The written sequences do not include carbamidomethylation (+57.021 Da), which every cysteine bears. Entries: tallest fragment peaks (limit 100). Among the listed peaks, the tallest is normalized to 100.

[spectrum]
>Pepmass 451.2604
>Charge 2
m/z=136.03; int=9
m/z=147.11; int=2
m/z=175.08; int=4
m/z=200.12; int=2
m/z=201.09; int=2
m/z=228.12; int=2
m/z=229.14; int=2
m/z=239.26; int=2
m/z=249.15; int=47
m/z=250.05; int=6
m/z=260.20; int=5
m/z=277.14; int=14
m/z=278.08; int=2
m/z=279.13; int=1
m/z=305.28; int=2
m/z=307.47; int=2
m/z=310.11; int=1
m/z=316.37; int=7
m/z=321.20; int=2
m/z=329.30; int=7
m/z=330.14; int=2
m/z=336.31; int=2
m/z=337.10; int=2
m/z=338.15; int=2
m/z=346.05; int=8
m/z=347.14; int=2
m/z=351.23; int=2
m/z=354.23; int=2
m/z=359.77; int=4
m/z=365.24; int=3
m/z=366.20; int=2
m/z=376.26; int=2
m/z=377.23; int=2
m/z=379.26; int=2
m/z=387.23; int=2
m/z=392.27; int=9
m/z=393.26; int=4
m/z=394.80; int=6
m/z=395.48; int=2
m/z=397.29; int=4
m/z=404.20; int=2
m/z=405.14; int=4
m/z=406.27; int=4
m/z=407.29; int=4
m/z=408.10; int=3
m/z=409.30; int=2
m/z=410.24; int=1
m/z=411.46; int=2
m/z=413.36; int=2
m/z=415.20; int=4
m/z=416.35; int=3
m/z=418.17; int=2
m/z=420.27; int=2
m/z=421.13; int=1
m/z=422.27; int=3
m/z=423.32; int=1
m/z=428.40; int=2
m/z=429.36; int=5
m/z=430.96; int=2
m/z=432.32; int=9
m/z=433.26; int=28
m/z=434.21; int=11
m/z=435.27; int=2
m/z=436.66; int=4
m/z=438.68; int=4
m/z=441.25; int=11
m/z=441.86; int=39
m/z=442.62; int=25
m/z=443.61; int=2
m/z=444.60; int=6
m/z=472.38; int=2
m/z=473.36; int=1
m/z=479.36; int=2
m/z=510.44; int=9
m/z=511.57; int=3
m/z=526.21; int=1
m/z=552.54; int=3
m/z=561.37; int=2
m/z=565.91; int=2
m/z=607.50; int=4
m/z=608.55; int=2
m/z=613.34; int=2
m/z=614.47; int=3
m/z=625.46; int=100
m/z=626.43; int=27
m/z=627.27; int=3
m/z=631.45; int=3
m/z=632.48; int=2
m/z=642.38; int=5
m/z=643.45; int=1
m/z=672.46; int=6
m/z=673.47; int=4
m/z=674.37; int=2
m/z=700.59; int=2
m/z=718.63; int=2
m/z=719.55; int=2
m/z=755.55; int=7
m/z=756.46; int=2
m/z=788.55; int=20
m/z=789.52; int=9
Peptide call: LYDLHLK
Reliability: firm
Chemical formula: C43H68N10O11; Calculated mass: 900.5069 Da; Precursor mass error: -0.7 ppm; Cleavages seen: 6 of 6; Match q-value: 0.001; Measured neutral mass: 900.506 Da; Residues whose order the peaks leave open: none
Peak assignments: 136.03 imm(Y), 147.11 y1, 249.15 a2, 277.14 b2, 392.27 b3, 397.29 y3, 441.86 parent-18(2+), 510.44 y4, 511.57 y4 isotope, 607.50 y5-18, 608.55 y5-18 isotope, 625.46 y5, 626.43 y5 isotope, 642.38 b5, 643.45 b5 isotope, 755.55 b6, 756.46 b6 isotope, 788.55 y6, 789.52 y6 isotope

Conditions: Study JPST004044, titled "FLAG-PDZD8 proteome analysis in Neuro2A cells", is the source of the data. The biological source of the sample is Mus musculus. Conditions of this sample: strain: Neuro2A; material: cells; extract: FLAG immunoprecipitate. Digestion was done with trypsin. What were the spectra measured on? LTQ Orbitrap. Fragment m/z values are accurate only to about 0.5.